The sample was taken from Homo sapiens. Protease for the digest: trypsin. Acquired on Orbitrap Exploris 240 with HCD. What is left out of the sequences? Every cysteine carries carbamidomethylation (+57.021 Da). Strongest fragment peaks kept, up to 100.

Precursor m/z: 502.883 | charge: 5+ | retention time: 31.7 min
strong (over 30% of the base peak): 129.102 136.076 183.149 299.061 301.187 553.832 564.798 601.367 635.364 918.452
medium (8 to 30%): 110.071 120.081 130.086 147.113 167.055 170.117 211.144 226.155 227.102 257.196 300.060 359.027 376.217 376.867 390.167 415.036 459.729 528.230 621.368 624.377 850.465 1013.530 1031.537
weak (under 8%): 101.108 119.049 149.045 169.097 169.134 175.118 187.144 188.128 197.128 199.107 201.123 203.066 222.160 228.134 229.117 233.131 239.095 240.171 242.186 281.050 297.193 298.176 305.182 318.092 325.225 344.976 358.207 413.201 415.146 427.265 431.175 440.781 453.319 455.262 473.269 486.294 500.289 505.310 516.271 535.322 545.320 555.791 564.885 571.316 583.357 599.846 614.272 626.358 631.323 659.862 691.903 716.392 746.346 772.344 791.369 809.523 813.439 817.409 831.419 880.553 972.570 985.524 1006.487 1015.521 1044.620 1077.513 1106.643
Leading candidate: KKPVKVEAPEYIPISDDPKASAK
Confidence in the match: 99%
Modified residues: none; Calculated mass: 2509.3792 Da; Explained intensity: 71%; Protein's organism: Homo sapiens
Labelled peaks: y1 (147.113), y3 (305.182), y4 (376.217), y6 (601.367), y6 2+ (301.187), y7 (716.392), y8 (831.419), y9 (918.452), y9 2+ (459.729), y10 (1031.537), y10 2+ (516.271), y11 2+ (564.798), y11 3+ (376.867), b2 (257.196), b2 2+ (129.102), b4 (453.319), b7 (809.523), b8 (880.553), b8 2+ (440.781), b10 2+ (553.832), b11 2+ (635.364), b12 2+ (691.903), y1-NH3 (130.086), y2-NH3 (201.123), y4-H2O (358.207), y6-H2O (583.357), y10-H2O (1013.530), y11-H2O 2+ (555.791), b2-NH3 (240.171), b10-NH3 2+ (545.320), b11-H2O 2+ (626.358), a1 (101.108), int(AP) (169.097), int(PV-CO) (169.134), int(IP-CO) (183.149), int(PV) (197.128), int(PE-CO) (199.107), int(SD) (203.066), int(IP) (211.144), int(KP) (226.155), int(PE) (227.102), int(VE) (229.117), int(PKA) (297.193), int(PIS) (298.176), int(SDD) (318.092), int(KPV) (325.225), int(PEY) (390.167), int(PISD) (413.201), int(SDDP) (415.146), int(ISDD) (431.175), int(PKASA) (455.262), int(PISDD) (528.230), immonium Y (136.076)